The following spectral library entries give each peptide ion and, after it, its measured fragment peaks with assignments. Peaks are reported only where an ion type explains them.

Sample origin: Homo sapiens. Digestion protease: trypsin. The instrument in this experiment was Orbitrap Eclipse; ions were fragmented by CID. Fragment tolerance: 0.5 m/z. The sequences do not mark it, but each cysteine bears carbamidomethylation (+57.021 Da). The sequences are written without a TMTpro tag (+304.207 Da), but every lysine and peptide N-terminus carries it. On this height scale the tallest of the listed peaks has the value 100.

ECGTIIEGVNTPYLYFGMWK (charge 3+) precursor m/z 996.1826
1509.8(22) "y(9) 13C"
1508.8(58) "y(9)"
1479.8(29) "b(11) 13C"
1478.8(73) "b(11)"
1377.7(31) "b(10)"
1268.9(44) "b(19) 2+"
1264.8(21) "b(9) 13C"
1263.7(62) "b(9)"
1248.7(23) "y(7)"
1175.5(25) "b(18) 2+"
1166.7(28) "b(18)-H2O 2+"
1135.6(53) "y(6)"
1109.9(34) "b(17) 2+"
1107.6(33) "b(7)"
1081.7(41) "b(16) 2+"
1072.8(34) "b(16)-H2O 2+"
1008.5(23) "b(15) 2+"
973.6(22) "y(5) 13C"
972.6(68) "y(5)"
954.5(23) "y(5)-H2O"
940.3(21) "y(13) 2+"
926.7(50) "b(14) 2+"
917.7(52) "b(14)-H2O 2+"
870.3(25) "b(13) 2+"
865.4(41) "b(5)"
862.3(19) "y(11) 2+"
826.6(22) "y(4) 13C"
825.5(88) "y(4)"
768.5(30) "y(3)"
755.0(64) "y(9) 2+"
739.8(100) "b(11) 2+"
731.0(19) "b(11)-H2O 2+"
637.4(91) "y(2)"
451.3(61) "y(1)"
Match confidence: 99%

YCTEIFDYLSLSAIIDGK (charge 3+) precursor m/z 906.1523
1133.8(18) "b(17) 2+"
1047.7(74) "b(15) 2+"
1007.5(9) "y(7)"
991.2(100) "b(14) 2+"
971.5(9) "b(5)"
934.6(10) "b(13) 2+"
925.6(56) "b(13)-H2O 2+"
920.7(9) "y(6)"
855.6(15) "b(11) 2+"
850.5(11) "y(5) 13C"
849.6(32) "y(5)"
846.6(60) "b(11)-H2O 2+"
790.0(34) "b(10)-H2O 2+"
755.5(24) "b(9) 2+"
737.4(15) "y(4) 13C"
736.4(38) "y(4)"
718.5(13) "y(4)-H2O"
624.3(11) "y(3) 13C"
623.3(44) "y(3)"
605.3(9) "y(3)-H2O"
508.3(28) "y(2)"
451.3(77) "y(1)"
Match confidence: 99%

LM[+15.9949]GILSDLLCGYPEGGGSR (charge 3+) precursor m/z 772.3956
1657.9(3) "b(12) 13C"
1656.9(3) "b(12)"
1277.8(6) "b(9) 13C"
1276.7(12) "b(9)"
1164.7(4) "b(8) 13C"
1163.6(8) "b(8)"
1153.5(3) "y(11) 13C"
1152.5(5) "y(11)"
1051.6(3) "b(7) 13C"
1050.6(7) "b(7)"
1040.4(10) "y(10) 13C"
1039.4(21) "y(10)"
880.4(11) "y(9) 13C"
879.4(26) "y(9)"
877.6(2) "b(13) 2+"
849.6(6) "b(5) 13C"
848.5(11) "b(5)"
829.1(57) "b(12) 2+"
823.4(4) "y(8) 13C"
822.4(12) "y(8)"
820.1(3) "b(12)-H2O 2+"
747.5(40) "b(11) 2+"
735.4(10) "b(4)"
734.4(2) "y(14) 2+"
719.1(28) "b(10) 2+"
710.0(3) "b(10)-H2O 2+"
660.3(31) "y(7) 13C"
659.3(100) "y(7)"
641.3(5) "y(7)-H2O"
639.0(70) "b(9) 2+"
582.5(44) "b(8) 2+"
576.7(4) "y(11) 2+"
562.2(3) "y(6)"
525.9(11) "b(7) 2+"
520.3(7) "y(10) 2+"
433.2(5) "y(5)"
418.3(2) "b(1)"
Match confidence: 99%

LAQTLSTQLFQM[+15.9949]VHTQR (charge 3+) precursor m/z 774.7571
1074.8(13) "b(16) 2+"
1062.5(11) "y(8)"
1010.7(14) "b(15) 2+"
960.1(20) "b(14) 2+"
918.5(15) "b(6)"
916.5(12) "y(7) 13C"
915.5(37) "y(7)"
842.1(16) "b(12) 2+"
831.6(13) "b(5)"
768.5(17) "b(11) 2+"
746.5(21) "y(12) 2+"
718.5(12) "b(4)"
704.5(100) "b(10) 2+"
701.3(13) "b(4)-NH3"
700.5(10) "b(4)-H2O"
640.5(60) "y(5)"
617.4(8) "b(3)"
541.3(15) "y(4)"
418.3(10) "b(1)"
404.3(11) "y(3)"
Match confidence: 99%

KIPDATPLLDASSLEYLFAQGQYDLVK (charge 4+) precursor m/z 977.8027
1391.9(39) "b(20) 2+"
1327.9(52) "b(19) 2+"
1292.3(64) "b(18) 2+"
1254.7(14) "y(8)"
1218.5(34) "b(17) 2+"
1162.3(40) "b(16) 2+"
1127.5(25) "y(7) 13C"
1126.6(54) "y(7)"
1109.5(17) "y(7)-NH3 or y(17)-H2O 2+"
1080.7(53) "b(15) 2+"
1016.2(31) "b(14) 2+"
1007.3(20) "b(14)-H2O 2+"
950.7(24) "b(13)-H2O 2+"
942.5(13) "y(5) 13C"
941.6(33) "y(5)"
916.1(19) "b(12) 2+"
872.7(27) "b(11) 2+"
837.1(18) "b(10) 2+"
779.6(36) "b(9) 2+"
778.5(29) "y(4)"
663.4(21) "y(3)"
618.0(31) "b(6) 2+"
550.3(29) "y(2)"
452.3(18) "y(1) 13C"
451.3(100) "y(1)"
425.8(14) "b(2) 2+"
Match confidence: 99%